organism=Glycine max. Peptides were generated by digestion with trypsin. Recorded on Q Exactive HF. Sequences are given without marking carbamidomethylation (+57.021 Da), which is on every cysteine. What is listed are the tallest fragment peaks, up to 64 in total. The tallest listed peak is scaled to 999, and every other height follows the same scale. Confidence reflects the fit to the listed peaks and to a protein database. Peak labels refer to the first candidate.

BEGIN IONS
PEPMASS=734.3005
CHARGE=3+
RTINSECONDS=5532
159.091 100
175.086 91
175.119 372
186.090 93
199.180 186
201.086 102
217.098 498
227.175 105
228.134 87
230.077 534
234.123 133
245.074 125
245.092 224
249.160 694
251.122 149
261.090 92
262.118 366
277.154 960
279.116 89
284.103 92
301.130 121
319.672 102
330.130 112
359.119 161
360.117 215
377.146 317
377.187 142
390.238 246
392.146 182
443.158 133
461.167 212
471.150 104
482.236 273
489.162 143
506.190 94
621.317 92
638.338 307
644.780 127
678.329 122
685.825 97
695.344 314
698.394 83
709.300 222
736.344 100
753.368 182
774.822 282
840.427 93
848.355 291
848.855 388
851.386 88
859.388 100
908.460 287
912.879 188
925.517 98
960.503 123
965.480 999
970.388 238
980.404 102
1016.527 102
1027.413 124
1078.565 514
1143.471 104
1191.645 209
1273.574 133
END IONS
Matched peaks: {"y1": 175.119, "y4": 482.236, "y5": 638.338, "y5(2+)": 319.672, "y6": 753.368, "y6(2+)": 377.187, "y10(2+)": 644.780, "y11(2+)": 709.300, "y12(2+)": 774.822, "y13(2+)": 848.355, "y14(2+)": 912.879, "y16(2+)": 1027.413, "b2": 262.118, "b3": 377.146, "b4": 506.190, "y5-17": 621.317, "y6-17": 736.344, "y8-17": 980.404, "y9-17": 1143.471, "b2-17": 245.092, "b3-17": 360.117, "b4-17": 489.162, "a2": 234.123, "internal NDE": 359.119, "internal DEF": 392.146, "y13(2+) isotope": 848.855}
Peptide candidates:
1. FNDEFMEQYEDDRGYSR, probability 0.99
Modified residues: none | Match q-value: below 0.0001 | Precursor neutral mass: 2199.880 Da | Order not shown by the fragments: Q8-D11, G14-S16
Probable second peptide in the scan: YIILGGGVSAGYAAR/2 at m/z 734.40, with b2 277.154, b3 390.238, y7 695.344, y10 908.460, y11 965.480, y12 1078.565, y13 1191.645